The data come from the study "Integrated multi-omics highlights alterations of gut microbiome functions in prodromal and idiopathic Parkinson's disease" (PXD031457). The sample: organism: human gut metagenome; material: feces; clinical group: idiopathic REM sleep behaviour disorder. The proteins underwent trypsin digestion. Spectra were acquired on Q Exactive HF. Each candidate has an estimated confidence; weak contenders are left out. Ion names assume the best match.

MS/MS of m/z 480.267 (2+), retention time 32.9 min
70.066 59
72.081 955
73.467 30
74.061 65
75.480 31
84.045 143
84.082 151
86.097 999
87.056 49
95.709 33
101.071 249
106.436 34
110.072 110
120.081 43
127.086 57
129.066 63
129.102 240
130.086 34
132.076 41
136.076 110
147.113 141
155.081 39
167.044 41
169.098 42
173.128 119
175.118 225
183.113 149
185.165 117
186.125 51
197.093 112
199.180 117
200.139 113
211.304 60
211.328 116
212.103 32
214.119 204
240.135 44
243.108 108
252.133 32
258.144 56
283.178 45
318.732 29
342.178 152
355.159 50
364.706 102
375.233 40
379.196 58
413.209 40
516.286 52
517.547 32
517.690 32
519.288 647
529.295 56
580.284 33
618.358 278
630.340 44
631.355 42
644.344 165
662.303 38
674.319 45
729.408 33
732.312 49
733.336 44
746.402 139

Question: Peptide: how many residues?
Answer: 9 residues.

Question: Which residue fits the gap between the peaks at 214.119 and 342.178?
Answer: The residue matching the gap of 128.059 is glutamine (Q), residue mass 128.059.

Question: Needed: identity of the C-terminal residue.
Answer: Arginine, i.e. R.

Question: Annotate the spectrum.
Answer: [(86.097, "immonium L/I"), (72.081, "immonium V"), (519.288, "y5"), (618.358, "y6"), (101.071, "immonium Q"), (175.118, "y1"), (214.119, "b2"), (342.178, "b3"), (84.045, "immonium Q-NH3"), (746.402, "y7"), (197.093, "b2-NH3"), (243.108, "internal-NQ"), (364.706, "y7-H2O^2+"), (186.125, "a2"), (87.056, "immonium N"), (375.233, "y3")]

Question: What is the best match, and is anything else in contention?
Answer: VNQVGSSLR
Estimated confidence: 0.95

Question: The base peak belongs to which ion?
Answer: m/z 86.097 is identified as immonium L/I, representing the immonium ion of leucine or isoleucine.